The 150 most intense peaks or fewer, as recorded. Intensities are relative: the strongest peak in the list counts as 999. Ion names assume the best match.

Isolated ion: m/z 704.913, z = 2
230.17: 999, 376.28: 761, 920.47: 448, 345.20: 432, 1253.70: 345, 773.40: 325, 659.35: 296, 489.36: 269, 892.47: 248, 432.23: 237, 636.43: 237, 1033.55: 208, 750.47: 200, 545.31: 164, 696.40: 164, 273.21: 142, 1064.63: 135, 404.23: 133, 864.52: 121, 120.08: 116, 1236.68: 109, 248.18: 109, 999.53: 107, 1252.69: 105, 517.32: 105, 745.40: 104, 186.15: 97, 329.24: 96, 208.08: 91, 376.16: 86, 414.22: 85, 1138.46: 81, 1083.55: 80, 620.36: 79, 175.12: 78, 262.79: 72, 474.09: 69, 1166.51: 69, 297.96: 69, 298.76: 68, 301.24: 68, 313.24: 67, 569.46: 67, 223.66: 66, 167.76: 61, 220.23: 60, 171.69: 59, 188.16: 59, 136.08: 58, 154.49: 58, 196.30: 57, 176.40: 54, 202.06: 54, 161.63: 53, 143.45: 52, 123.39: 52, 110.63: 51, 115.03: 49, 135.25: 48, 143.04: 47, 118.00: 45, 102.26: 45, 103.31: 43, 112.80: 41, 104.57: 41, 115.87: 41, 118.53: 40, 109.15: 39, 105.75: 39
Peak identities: tag ion 230.17 | y1 376.28 | b6 920.47 | b1 345.20 | b5 773.40 | b4 659.35 | y2 489.36 | a6 892.47 | b2 432.23 | y3 636.43 | b7 1033.55 | y4 750.47 | b3 545.31 | precursor-17^2 696.40 | y7 1064.63 | a2 404.23 | y5 864.52 | imm(F) 120.08 | a3 517.32 | a5 745.40 | int. NNF 376.16 | b2-18 414.22
Peptide: (tmt)-DSLNNFIK(tmt)
Estimated confidence: 99%
Modifications: a TMT 6/10/11-plex tag on the N-terminus and a TMT 6/10/11-plex tag on K8 | Calculated monoisotopic mass: 1407.8128 Da | Cleavages seen: 7 of 7 | Organism: Mus musculus | Order taken from the database: none

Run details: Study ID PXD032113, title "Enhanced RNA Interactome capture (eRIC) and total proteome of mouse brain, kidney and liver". The sample derives from Mus musculus. Recorded for this sample: strain: C57BL/6J; genotype: wild type. Peptides were generated by digestion with trypsin. The data come from Orbitrap Fusion Lumos.